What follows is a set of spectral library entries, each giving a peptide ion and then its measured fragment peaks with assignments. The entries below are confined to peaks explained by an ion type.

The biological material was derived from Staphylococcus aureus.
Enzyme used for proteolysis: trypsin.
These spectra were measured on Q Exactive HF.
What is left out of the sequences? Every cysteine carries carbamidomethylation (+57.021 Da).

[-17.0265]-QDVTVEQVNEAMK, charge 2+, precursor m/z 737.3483
104.053 = 3 Imm-M,
129.102 = 13 y1-H2O,
130.086 = 9 y1-NH3,
147.113 = 19 y1,
173.129 = 35 internal VT-CO,
183.113 = 18 internal VT-H2O,
201.124 = 25 internal VT,
214.118 = 6 internal VN,
226.083 = 3 internal NE-H2O,
227.066 = 4 b2,
229.118 = 7 internal VE,
230.113 = 9 internal EQ-CO,
240.098 = 10 internal EQ-H2O,
244.093 = 15 internal NE,
258.109 = 8 internal EQ,
278.153 = 12 y2,
297.119 = 4 internal NEA-H2O,
298.140 = 23 a3,
315.130 = 16 internal NEA,
325.151 = 3 internal VNE-H2O,
326.135 = 14 b3,
339.166 = 5 internal VEQ-H2O,
343.161 = 6 internal VNE,
349.191 = 16 y3,
357.177 = 7 internal VEQ,
399.188 = 4 a4,
409.172 = 100 b4-H2O,
414.199 = 5 internal VNEA,
427.182 = 39 b4,
460.223 = 4 y4-H2O,
478.233 = 10 y4,
508.241 = 16 b5-H2O,
526.254 = 3 b5,
575.249 = 4 y5-NH3,
592.276 = 21 y5,
691.345 = 15 y6,
801.388 = 4 y7-H2O,
802.381 = 8 y7-NH3,
819.402 = 9 y7,
930.436 = 8 y8-H2O,
948.446 = 29 y8,
1047.512 = 4 y9
Reliability: confident, 99%

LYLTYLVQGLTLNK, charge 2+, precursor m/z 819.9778
129.102 = 27 y1-H2O,
130.087 = 11 y1-NH3,
136.076 = 100 Imm-Y,
147.113 = 16 y1,
158.093 = 5 internal QG-CO,
185.165 = 6 internal LV-CO,
186.088 = 8 internal QG,
187.144 = 10 internal LT-CO,
197.129 = 9 internal LT-H2O,
213.160 = 6 internal LV,
215.139 = 16 internal LT,
228.135 = 10 internal VQ,
237.123 = 7 internal TY-CO,
244.129 = 15 y2-NH3,
249.160 = 58 a2,
254.150 = 7 internal GLT-H2O,
261.156 = 20 y2,
265.118 = 9 internal TY,
272.160 = 5 internal GLT,
277.155 = 49 b2,
360.192 = 16 internal YLT-H2O,
374.240 = 6 y3,
378.203 = 16 internal YLT,
390.239 = 9 b3,
473.276 = 7 b4-H2O,
475.286 = 14 y4,
645.393 = 11 y6,
756.425 = 6 y7-NH3,
773.455 = 16 y7,
872.521 = 13 y8,
985.606 = 9 y9
Reliability: confident, 99%